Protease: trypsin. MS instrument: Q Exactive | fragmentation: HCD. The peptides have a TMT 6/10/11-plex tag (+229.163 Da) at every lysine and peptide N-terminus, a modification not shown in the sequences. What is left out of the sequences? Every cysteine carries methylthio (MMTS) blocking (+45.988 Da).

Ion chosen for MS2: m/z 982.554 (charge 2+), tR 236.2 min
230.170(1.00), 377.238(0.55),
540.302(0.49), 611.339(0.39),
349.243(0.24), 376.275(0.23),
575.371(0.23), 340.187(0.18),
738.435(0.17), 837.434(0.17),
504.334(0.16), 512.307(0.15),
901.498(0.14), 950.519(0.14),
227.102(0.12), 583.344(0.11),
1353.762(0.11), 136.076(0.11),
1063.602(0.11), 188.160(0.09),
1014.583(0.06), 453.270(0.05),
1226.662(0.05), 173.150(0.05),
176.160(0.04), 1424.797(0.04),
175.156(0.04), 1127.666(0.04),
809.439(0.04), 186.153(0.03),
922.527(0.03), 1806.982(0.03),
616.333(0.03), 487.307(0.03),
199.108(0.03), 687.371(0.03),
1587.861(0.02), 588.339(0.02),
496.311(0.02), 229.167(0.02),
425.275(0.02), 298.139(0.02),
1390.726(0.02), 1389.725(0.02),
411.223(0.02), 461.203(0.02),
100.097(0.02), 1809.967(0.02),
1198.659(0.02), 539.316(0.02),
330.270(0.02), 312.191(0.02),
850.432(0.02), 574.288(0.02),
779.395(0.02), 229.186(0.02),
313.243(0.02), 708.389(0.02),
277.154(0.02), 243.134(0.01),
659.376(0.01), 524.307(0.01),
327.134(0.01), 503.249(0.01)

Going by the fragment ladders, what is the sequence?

The precursor sits at m/z 982.554 with charge 2+, so the neutral mass is 1963.093 Da.

For the y series, read from the C-terminus and start from water plus a proton (19.018):
y1 376.275: +357.257 = K(+229.16)
y2 504.334: +128.059 = Q
y3 575.371: +71.037 = A
y4 738.435: +163.064 = Y
y5 901.498: +163.063 = Y
y6 1014.583: +113.085 = L/I
y7 1127.666: +113.083 = L/I
y9 1353.762: +226.096 = possibly E + P (order not shown)
y10 1424.797: +71.035 = A
y11 1587.861: +163.064 = Y
Remainder from the last y ion to MH+: 376.24 = F with the terminal +229.16

b series, N-terminal end first, starting from the mass of a proton (1.007):
b1 377.238: +376.231 = F with the terminal +229.16
b2 540.302: +163.064 = Y
b3 611.339: +71.037 = A
b4 708.389: +97.050 = P
b5 837.434: +129.045 = E
b6 950.519: +113.085 = L/I
b7 1063.602: +113.083 = L/I
b8 1226.662: +163.060 = Y
b9 1389.725: +163.063 = Y
Final b -> MH+ less water: 556.37 = a gap, left open

For the matched peptide, FYAPELLYYAQK, the calculated mass is 1963.086 Da. Caveat: nothing in these steps tells L from I.

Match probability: 99%
Peak identities: 136.076 imm(Y) | 199.108 int PE-CO | 227.102 int PE | 230.170 whole tag | 243.134 int EL | 277.154 int LY | 298.139 int APE | 327.134 int YY | 340.187 int PEL | 349.243 a1 | 376.275 y1 | 377.238 b1 | 411.223 int APEL | 453.270 int PELL | 461.203 int YAPE | 487.307 y2-NH3 | 504.334 y2 | 512.307 a2 | 540.302 b2 | 575.371 y3 | 583.344 a3 | 611.339 b3 | 616.333 int PELLY | 708.389 b4 | 738.435 y4 | 779.395 int PELLYY | 809.439 a5 | 837.434 b5 | 901.498 y5 | 922.527 a6 | 950.519 b6 | 1014.583 y6 | 1063.602 b7 | 1127.666 y7 | 1226.662 b8 | 1353.762 y9 | 1389.725 b9 | 1390.726 b9 isotope | 1424.797 y10 | 1587.861 y11